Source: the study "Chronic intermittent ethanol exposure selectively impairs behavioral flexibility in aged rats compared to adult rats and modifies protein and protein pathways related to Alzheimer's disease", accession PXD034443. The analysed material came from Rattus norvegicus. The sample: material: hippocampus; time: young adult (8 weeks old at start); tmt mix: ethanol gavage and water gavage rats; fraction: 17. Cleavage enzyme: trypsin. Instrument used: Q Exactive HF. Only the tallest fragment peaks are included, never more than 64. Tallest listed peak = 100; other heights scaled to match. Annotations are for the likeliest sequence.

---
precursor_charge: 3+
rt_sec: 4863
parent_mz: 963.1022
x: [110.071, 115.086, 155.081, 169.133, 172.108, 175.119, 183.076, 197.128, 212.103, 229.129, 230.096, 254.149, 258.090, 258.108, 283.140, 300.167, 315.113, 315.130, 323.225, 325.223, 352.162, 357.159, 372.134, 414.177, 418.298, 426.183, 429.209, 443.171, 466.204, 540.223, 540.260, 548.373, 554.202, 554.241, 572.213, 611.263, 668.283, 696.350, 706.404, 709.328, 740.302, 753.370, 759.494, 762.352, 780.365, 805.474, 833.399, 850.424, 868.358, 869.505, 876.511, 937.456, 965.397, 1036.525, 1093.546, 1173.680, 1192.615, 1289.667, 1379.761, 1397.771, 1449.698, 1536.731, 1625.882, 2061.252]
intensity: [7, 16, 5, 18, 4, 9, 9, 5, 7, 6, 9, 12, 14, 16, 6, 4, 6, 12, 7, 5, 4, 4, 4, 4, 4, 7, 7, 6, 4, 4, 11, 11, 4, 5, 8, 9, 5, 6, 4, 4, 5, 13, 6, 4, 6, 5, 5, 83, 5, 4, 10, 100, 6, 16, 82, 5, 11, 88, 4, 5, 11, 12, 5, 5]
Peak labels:
| m/z | ion |
|---|---|
| 937.46 | y9 |
| 1289.67 | y13 |
| 850.42 | y8 |
| 1093.55 | y11 |
| 169.13 | int(PV-CO) |
| 1036.53 | y10 |
| 258.11 | b3 |
| 258.09 | int(PC[+57.0215]) |
| 753.37 | y7 |
| 254.15 | int(PVG) |
| 1536.73 | y15 |
| 315.13 | b4 |
| 540.26 | y4 |
| 1192.62 | y12 |
| 1449.70 | y14 |
| 230.10 | int(PC[+57.0215]-CO) |
| 183.08 | b2-H2O |
| 175.12 | y1 |
| 572.21 | b6 |
| 426.18 | int(PC[+57.0215]PA) |
| 212.10 | int(GGP) |
| 696.35 | y6 |
| 315.11 | int(GPC[+57.0215]) |
| 283.14 | int(AGGP) |
| 197.13 | int(PV) |
| 554.24 | int(PC[+57.0215]PAGA) |
| 155.08 | int(GP) |
| 833.40 | y8-NH3 |
| 868.36 | b10 |
| 740.30 | b8 |
| 372.13 | int(GGPC[+57.0215]) |
| 357.16 | int(C[+57.0215]PV) |
| 554.20 | b6-H2O |
Call: [+42.0106]-SAGGPC[+57.0215]PAGAGSGPGGASC[+57.0215]PVGVSPGGVSMFR
ID confidence: confident, 99%
Lower-ranked matches: none found
Molecular formula: C119H187N37O41S3 | Share of listed intensity explained: 77% | Species: Rattus norvegicus | Precursor neutral mass: 2886.285 Da